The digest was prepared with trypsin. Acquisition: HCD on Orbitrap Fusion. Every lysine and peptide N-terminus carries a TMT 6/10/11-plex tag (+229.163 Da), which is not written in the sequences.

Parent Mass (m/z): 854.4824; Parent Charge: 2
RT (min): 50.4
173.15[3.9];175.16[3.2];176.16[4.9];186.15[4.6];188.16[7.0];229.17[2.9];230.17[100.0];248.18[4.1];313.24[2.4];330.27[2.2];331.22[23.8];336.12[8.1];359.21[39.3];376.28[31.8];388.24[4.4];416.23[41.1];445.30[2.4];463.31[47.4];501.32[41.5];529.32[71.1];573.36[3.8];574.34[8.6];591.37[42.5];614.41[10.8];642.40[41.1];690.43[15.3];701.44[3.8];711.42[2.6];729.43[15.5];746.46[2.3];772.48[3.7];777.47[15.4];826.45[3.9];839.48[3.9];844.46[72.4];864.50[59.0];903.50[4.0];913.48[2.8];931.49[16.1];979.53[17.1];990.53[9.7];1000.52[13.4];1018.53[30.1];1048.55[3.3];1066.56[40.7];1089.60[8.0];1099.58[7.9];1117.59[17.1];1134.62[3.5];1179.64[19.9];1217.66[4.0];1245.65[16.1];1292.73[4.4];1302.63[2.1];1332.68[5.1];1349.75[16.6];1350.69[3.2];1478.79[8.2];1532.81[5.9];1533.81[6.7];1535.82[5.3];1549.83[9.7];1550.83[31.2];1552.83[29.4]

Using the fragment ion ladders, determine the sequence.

A precursor at m/z 854.4824 with charge 2+ means a neutral mass of 1706.950 Da.

y ions: C-terminus first, starting mass water plus a proton (19.018):
y1 376.28: +357.26 = K(+229.16)
y2 463.31: +87.03 = S
y3 591.37: +128.06 = Q
y4 690.43: +99.06 = V
y5 777.47: +87.04 = S
y6 864.50: +87.03 = S
y7 979.53: +115.03 = D
y8 1066.56: +87.03 = S
y9 1179.64: +113.08 = L/I
y10 1292.73: +113.09 = L/I
y11 1349.75: +57.02 = G
What remains between the final y ion and the whole peptide (MH+)? 358.21 = E with the terminal +229.16

b-ion ladder, read starting at the N-terminus, from a single proton (1.007):
b1 359.21: +358.20 = E with the terminal +229.16
b2 416.23: +57.02 = G
b3 529.32: +113.09 = L/I
b4 642.40: +113.08 = L/I
b5 729.43: +87.03 = S
b6 844.46: +115.03 = D
b7 931.49: +87.03 = S
b8 1018.53: +87.04 = S
b9 1117.59: +99.06 = V
b10 1245.65: +128.06 = Q
b11 1332.68: +87.03 = S
From the last b ion up to MH+ less water: 357.27 = K(+229.16)

EGLLSDSSVQSK, calculated mass 1706.946 Da, is the peptide that was matched. These steps cannot tell L from I.

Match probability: 99%
Fragment matches:
376.28 → y1
463.31 → y2
591.37 → y3
690.43 → y4
777.47 → y5
864.50 → y6
979.53 → y7
1066.56 → y8
1179.64 → y9
1292.73 → y10
1349.75 → y11
359.21 → b1
416.23 → b2
529.32 → b3
642.40 → b4
729.43 → b5
844.46 → b6
931.49 → b7
1018.53 → b8
1117.59 → b9
1245.65 → b10
1332.68 → b11
445.30 → y2-H2O
573.36 → y3-H2O
574.34 → y3-NH3
1048.55 → y8-H2O
711.42 → b5-H2O
826.45 → b6-H2O
913.48 → b7-H2O
1000.52 → b8-H2O
1099.58 → b9-H2O
331.22 → a1
388.24 → a2
501.32 → a3
614.41 → a4
701.44 → a5
903.50 → a7
990.53 → a8
1089.60 → a9
1217.66 → a10
230.17 → cleaved tag